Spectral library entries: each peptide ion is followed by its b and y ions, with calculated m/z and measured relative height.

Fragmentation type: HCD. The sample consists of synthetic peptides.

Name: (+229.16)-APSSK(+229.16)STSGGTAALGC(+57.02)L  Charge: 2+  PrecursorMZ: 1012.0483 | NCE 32
(292.133,100) <y2>
(301.207,290) <b1>
(349.154,50) <y3>
(398.260,40) <b2>
(462.238,30) <y4>
(485.292,10) <b3>
(533.275,20) <y5>
(572.324,20) <b4>
(602.851,30) <b8++>
(604.312,10) <y6>
(659.872,40) <b10++>
(710.396,160) <b11++>
(745.914,440) <b12++>
(781.433,999) <b13++>
(837.975,629) <b14++>
(861.948,40) <y16++>
(866.486,260) <b15++>
(929.582,20) <b5>
(946.501,240) <b16++>
(1016.614,20) <b6>
(1117.662,20) <b7>
(1204.694,20) <b8>
(1261.715,50) <b9>
(1318.737,30) <b10>
(1419.784,30) <b11>
(1490.822,50) <b12>
(1561.859,30) <b13>
(1722.889,50) <y16>

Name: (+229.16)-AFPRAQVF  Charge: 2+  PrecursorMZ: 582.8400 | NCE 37
(166.086,310) <y1>
(265.155,140) <y2>
(301.207,390) <b1>
(351.218,330) <b4++>
(359.206,40) <y6++>
(386.737,170) <b5++>
(448.276,999) <b2>
(450.766,410) <b6++>
(500.301,210) <b7++>
(545.328,40) <b3>
(620.352,30) <y5>
(717.404,519) <y6>
(772.467,110) <b5>
(864.473,450) <y7>
(900.525,80) <b6>

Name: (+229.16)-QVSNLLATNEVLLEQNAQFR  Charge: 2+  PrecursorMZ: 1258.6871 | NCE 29
(175.119,216) <y1>
(322.187,100) <y2>
(358.229,599) <b1>
(450.246,83) <y3>
(457.297,633) <b2>
(521.283,100) <y4>
(544.329,233) <b3>
(635.326,117) <y5>
(658.372,383) <b4>
(763.385,416) <y6>
(771.456,899) <b5>
(884.540,999) <b6>
(892.427,350) <y7>
(955.577,616) <b7>
(1005.511,333) <y8>
(1056.625,250) <b8>
(1118.595,400) <y9>
(1170.668,133) <b9>
(1217.664,316) <y10>
(1299.711,266) <b10>
(1346.706,150) <y11>
(1398.779,416) <b11>
(1460.749,316) <y12>
(1511.863,266) <b12>
(1561.797,549) <y13>
(1624.947,166) <b13>
(1632.834,766) <y14>
(1745.918,466) <y15>
(1753.990,183) <b14>
(1859.002,117) <y16>
(1973.045,100) <y17>

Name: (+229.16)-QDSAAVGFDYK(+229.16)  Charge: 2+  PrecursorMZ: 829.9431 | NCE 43
(358.229,400) <b1>
(376.276,370) <y1>
(473.256,999) <b2>
(539.339,779) <y2>
(560.288,569) <b3>
(631.325,709) <b4>
(654.366,130) <y3>
(702.362,599) <b5>
(801.430,210) <b6>
(858.452,260) <b7>
(957.524,50) <y6>
(1005.520,20) <b8>
(1028.561,20) <y7>
(1099.599,30) <y8>
(1120.547,70) <b9>
(1186.631,30) <y9>

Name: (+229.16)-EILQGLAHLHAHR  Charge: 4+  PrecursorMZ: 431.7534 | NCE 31
(175.119,160) <y1>
(260.641,30) <y4++>
(281.156,20) <y7+++>
(312.178,80) <y2>
(317.183,20) <y5++>
(337.858,10) <y9+++>
(359.213,440) <b1>
(383.215,160) <y3>
(385.712,200) <y6++>
(421.231,180) <y7++>
(472.297,999) <b2>
(477.773,50) <y8++>
(506.283,390) <y9++>
(520.274,360) <y4>
(570.313,40) <y10++>
(585.381,360) <b3>
(633.358,270) <y5>
(713.440,20) <b4>
(770.417,110) <y6>
(841.454,50) <y7>

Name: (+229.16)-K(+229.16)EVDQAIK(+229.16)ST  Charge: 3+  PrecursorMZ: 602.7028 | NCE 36
(294.218,20) <b1++>
(358.739,240) <b2++>
(408.273,80) <b3++>
(465.787,999) <b4++>
(529.816,300) <b5++>
(564.355,250) <y3>
(565.335,440) <b6++>
(587.428,20) <b1>
(621.877,190) <b7++>
(677.440,180) <y4>
(716.471,30) <b2>
(748.477,130) <y5>
(815.539,30) <b3>
(876.535,290) <y6>
(930.566,100) <b4>
(991.562,110) <y7>
(1058.625,60) <b5>
(1090.631,50) <y8>
(1129.662,100) <b6>
(1219.673,30) <y9>
(1242.746,70) <b7>

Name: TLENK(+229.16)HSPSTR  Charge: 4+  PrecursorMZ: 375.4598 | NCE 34
(175.119,230) <y1>
(215.139,120) <b2>
(230.629,200) <y4++>
(276.167,40) <y2>
(342.675,100) <y6++>
(363.199,140) <y3>
(385.886,30) <y8+++>
(428.900,180) <y9+++>
(442.240,40) <b10+++>
(460.251,999) <y4>
(466.595,180) <y10+++>
(521.304,60) <y7++>
(547.283,470) <y5>
(578.325,80) <y8++>
(642.847,40) <y9++>
(684.342,140) <y6>

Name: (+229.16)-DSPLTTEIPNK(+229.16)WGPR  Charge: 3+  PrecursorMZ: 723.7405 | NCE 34
(175.119,269) <y1>
(272.172,102) <y2>
(329.193,192) <y3>
(345.197,589) <b1>
(432.229,538) <b2>
(436.769,77) <y5++>
(515.273,115) <y4>
(542.317,935) <y7++>
(598.859,999) <y8++>
(642.366,461) <b4>
(663.380,102) <y9++>
(713.904,102) <y10++>
(743.414,307) <b5>
(764.428,102) <y11++>
(844.461,179) <b6>
(869.496,500) <y13++>
(913.012,333) <y14++>
(921.014,64) <b12++>
(973.504,845) <b7>
(998.051,230) <b14++>
(1083.626,871) <y7>
(1086.588,192) <b8>

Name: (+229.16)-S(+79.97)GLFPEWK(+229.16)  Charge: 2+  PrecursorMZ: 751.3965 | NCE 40
(376.276,629) <y1>
(394.729,50) <y4++>
(397.169,110) <b1>
(562.355,589) <y2>
(567.274,140) <b3>
(691.398,70) <y3>
(714.343,150) <b4>
(788.450,999) <y4>
(935.519,240) <y5>
(1105.624,80) <y7>

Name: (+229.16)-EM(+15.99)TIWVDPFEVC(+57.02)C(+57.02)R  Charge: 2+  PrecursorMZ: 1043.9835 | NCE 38
(175.119,80) <y1>
(335.150,30) <y2>
(359.213,200) <b1>
(495.180,30) <y3>
(506.248,20) <b2>
(594.249,100) <y4>
(607.296,60) <b3>
(720.380,50) <b4>
(723.291,20) <y5>
(870.360,10) <y6>
(906.459,20) <b5>
(967.412,999) <y7>
(1005.528,10) <b6>
(1082.439,30) <y8>
(1120.555,40) <b7>
(1181.508,30) <y9>
(1367.587,40) <y10>
(1480.671,20) <y11>

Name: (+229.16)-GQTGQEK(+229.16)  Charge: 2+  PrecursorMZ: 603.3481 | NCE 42
(287.192,320) <b1>
(376.276,999) <y1>
(415.250,599) <b2>
(505.318,330) <y2>
(516.298,340) <b3>
(573.319,270) <b4>
(690.398,509) <y4>
(701.378,310) <b5>
(791.446,500) <y5>
(830.421,390) <b6>
(919.505,240) <y6>